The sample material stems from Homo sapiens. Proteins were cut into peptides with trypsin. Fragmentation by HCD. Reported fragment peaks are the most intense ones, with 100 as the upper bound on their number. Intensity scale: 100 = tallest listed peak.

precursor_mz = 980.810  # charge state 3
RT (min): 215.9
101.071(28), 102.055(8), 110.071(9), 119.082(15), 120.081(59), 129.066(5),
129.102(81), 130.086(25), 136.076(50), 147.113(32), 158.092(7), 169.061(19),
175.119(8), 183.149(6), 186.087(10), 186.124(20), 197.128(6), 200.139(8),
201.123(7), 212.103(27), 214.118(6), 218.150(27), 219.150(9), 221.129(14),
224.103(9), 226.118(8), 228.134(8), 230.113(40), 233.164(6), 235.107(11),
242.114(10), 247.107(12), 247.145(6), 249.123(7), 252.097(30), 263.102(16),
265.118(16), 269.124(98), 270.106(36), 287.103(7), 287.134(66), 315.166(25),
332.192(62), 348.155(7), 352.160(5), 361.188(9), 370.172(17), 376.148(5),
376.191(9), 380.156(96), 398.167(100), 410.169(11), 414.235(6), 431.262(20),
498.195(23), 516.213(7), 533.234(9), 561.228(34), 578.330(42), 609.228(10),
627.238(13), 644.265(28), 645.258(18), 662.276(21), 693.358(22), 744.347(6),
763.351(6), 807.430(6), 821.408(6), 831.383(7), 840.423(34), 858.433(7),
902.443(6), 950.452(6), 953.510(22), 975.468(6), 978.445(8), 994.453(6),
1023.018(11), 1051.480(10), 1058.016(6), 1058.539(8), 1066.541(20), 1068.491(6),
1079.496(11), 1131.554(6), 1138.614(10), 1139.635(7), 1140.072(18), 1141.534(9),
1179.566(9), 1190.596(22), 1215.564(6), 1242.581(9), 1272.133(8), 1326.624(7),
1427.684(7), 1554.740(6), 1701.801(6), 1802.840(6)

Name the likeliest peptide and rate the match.
[Gln->pyro-Glu]-QGTQYTFSSIEREEYGKLFDFVNAK
Estimated probability: 0.99

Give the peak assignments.
398.167 [b4+], 269.124 [int. GTQ-H2O], 380.156 [b4-H2O+], 129.102 [y1-H2O+], 287.134 [int. GTQ], 332.192 [y3+], 120.081 [F immonium], 136.076 [Y immonium], 578.330 [y5+], 230.113 [int. TQ], 270.106 [b3+], 840.423 [y7+], 561.228 [b5+], 147.113 [y1+], 252.097 [b3-H2O+], 101.071 [Q immonium], 644.265 [b6-H2O+], 212.103 [int. TQ-H2O], 218.150 [y2+], 130.086 [y1-NH3+], 315.166 [y3-NH3+], 693.358 [y6+], 1190.596 [y20++], 953.510 [y8+], 662.276 [b6+], 1066.541 [y18++], 431.262 [y4+], 186.124 [int. GK], 169.061 [b2+], 1140.072 [y19++], 645.258 [b6-NH3+], 370.172 [a4+], 265.118 [int. YT], 263.102 [int. FD], 221.129 [int. TF-CO], 247.107 [int. YT-H2O], 1023.018 [y17++], 410.169 [int. FDF], 235.107 [int. FS], 1138.614 [y10+], 242.114 [a3+], 186.087 [int. NA], 533.234 [a5+], 361.188 [int. FVN], 219.150 [int. FV-CO], 200.139 [y2-H2O+], 1272.133 [y21++], 102.055 [E immonium], 201.123 [y2-NH3+], 858.433 [y14++], 158.092 [int. NA-CO], 249.123 [int. TF], 1058.016 [y18-NH3++], 247.145 [int. FV], 214.118 [int. VN], 414.235 [y4-NH3+], 994.453 [b17++], 1131.554 [y19-NH3++]

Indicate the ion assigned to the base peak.
Ion: b4+. m/z: 398.167. Corresponds to the first 4 residues (QGTQ), charge 1+.